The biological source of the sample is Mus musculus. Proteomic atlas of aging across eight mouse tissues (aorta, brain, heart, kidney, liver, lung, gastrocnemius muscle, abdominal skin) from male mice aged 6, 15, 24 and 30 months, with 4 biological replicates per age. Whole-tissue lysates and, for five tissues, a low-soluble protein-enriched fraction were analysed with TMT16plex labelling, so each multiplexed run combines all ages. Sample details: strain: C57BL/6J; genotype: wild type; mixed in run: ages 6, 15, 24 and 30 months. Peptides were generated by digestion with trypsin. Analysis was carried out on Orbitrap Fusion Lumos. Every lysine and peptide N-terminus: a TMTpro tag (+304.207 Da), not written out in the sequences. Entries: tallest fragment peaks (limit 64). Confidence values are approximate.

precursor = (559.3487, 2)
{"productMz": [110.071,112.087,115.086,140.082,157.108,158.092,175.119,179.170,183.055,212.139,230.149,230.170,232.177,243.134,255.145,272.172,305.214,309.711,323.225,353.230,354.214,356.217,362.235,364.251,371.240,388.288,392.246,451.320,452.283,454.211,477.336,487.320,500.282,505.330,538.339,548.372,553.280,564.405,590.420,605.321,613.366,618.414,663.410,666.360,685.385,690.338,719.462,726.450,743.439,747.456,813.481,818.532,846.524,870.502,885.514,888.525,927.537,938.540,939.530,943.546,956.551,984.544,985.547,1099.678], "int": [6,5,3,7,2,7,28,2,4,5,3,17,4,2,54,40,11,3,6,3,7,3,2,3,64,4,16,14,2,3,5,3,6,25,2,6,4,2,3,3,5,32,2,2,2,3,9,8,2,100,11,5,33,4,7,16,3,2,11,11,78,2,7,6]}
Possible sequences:
- SLLEVPR: 0.99
Mods: only the fixed ones
Formula: C44[13C]7H89N11[15N]2O14
Explained intensity: 64%
Bonds covered: 6 of 6
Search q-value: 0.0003
Measured neutral mass: 1116.683 Da
Stretches of unproven order: none
Ion assignments: 747.456 = b4, 371.240 = y3, 255.145 = y2-NH3, 272.172 = y2, 846.524 = b5, 618.414 = b3, 175.119 = y1, 505.330 = b2, 392.246 = b1, 305.214 = cleaved tag, 719.462 = a4, 726.450 = y6, 158.092 = y1-NH3, 354.214 = y3-NH3, 500.282 = y4, 613.366 = y5, 477.336 = a2, 112.087 = R-NH3 immonium, 818.532 = a5, 356.217 = int. LLE, 364.251 = a1, 590.420 = a3, 353.230 = y3-H2O, 487.320 = b2-H2O, 243.134 = int. LE, 157.108 = y1-H2O